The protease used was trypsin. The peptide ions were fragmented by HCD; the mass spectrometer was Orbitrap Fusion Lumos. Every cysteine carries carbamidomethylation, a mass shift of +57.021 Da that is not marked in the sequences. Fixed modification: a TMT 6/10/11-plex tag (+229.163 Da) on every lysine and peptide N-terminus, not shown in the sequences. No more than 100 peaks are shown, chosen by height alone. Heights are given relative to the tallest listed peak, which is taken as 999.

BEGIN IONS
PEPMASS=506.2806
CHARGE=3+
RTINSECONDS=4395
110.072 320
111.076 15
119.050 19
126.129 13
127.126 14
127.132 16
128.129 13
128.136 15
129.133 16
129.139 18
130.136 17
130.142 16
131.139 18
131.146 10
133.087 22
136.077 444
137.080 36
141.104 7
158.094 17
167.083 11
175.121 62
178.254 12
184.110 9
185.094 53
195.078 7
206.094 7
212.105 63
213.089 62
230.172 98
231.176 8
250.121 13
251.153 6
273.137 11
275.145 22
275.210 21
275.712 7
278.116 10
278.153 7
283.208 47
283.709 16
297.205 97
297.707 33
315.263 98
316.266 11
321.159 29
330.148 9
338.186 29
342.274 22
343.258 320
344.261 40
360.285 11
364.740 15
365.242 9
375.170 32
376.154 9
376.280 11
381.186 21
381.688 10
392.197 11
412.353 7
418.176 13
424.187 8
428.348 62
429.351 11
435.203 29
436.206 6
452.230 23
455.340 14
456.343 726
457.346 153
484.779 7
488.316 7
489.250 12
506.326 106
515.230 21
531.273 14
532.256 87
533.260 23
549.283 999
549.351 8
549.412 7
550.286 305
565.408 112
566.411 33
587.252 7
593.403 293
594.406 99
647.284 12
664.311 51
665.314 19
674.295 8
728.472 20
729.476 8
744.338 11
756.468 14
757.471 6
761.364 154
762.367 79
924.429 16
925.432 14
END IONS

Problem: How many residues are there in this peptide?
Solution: It contains 10 residues.

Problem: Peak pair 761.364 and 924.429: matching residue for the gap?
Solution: Taking the difference yields 163.065, in agreement with tyrosine (Y), residue mass 163.063.

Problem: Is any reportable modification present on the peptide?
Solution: Modifications to report: none.

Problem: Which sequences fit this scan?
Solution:
* IIHYPDPNYR, 99%

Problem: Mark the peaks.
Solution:
549.283,y4
456.343,b2
136.077,imm(Y)
110.072,imm(H)
343.258,b1
550.286,y4+i
593.403,b3
761.364,y6
457.346,b2+i
565.408,a3
594.406,b3+i
315.263,a1
230.172,tag ion
297.205,b3^2
532.256,y4-NH3
762.367,y6+i
212.105,internal PN
428.348,a2
175.121,y1
213.089,internal PD
185.094,internal PD-CO
664.311,y5
344.261,b1+i
137.080,imm(Y)+i
297.707,b3^2+i
566.411,a3+i
375.170,internal PNY
338.186,y2
321.159,y2-NH3
435.203,y3-NH3
533.260,y4-NH3+i
452.230,y3
275.145,y4^2
381.186,y6^2
728.472,a4
665.314,y5+i
129.139,tag reporter
131.139,tag reporter
158.094,y1-NH3
130.136,tag reporter
130.142,tag reporter
924.429,y7
127.132,tag reporter
129.133,tag reporter
111.076,imm(H)+i
128.136,tag reporter
756.468,b4
925.432,y7+i
127.126,tag reporter
531.273,y4-H2O
128.129,tag reporter
250.121,internal NY-CO
126.129,tag reporter
647.284,y5-NH3
744.338,y6-NH3
429.351,a2+i
392.197,y9^3
316.266,a1+i
381.688,y6^2+i
278.116,internal NY
131.146,tag reporter
376.154,internal YPD
184.110,internal PN-CO
729.476,a4+i
231.176,tag ion+i
424.187,internal PDPN
484.779,b6^2
587.252,internal PDPNY
251.153,internal IH
436.206,y3-NH3+i
757.471,b4+i